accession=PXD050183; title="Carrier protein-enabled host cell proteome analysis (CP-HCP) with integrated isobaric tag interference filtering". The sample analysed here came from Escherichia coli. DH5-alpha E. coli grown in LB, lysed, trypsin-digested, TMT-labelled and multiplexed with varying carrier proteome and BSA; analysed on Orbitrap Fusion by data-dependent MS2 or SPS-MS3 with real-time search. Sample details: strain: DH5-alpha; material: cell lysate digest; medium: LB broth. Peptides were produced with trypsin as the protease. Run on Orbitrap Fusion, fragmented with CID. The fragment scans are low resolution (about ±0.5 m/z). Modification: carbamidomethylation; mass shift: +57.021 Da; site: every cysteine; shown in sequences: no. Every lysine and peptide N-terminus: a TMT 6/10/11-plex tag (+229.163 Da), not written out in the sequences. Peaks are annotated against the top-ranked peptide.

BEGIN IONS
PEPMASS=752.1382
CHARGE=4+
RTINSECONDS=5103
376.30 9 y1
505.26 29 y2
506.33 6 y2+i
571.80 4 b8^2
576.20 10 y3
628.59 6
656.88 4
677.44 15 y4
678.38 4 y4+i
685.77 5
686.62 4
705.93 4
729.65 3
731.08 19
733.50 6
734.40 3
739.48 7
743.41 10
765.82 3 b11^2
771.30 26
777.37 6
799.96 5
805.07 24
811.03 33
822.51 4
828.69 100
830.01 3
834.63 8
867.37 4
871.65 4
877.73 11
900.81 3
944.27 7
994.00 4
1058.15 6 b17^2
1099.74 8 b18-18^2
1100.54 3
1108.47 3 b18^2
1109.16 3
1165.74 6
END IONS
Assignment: FVDEHTLALDCPDGSVETLTAEK [99%]
Chemical formula: C125[13C]8H211N29[15N]2O45S | Theoretical neutral mass: 3004.5105 Da | Error: +4.4 ppm | Intensity explained: 23% | Bond coverage: 8 of 22 | Order not fixed by the main ion series: F1-A8, L9-C11, P12-E17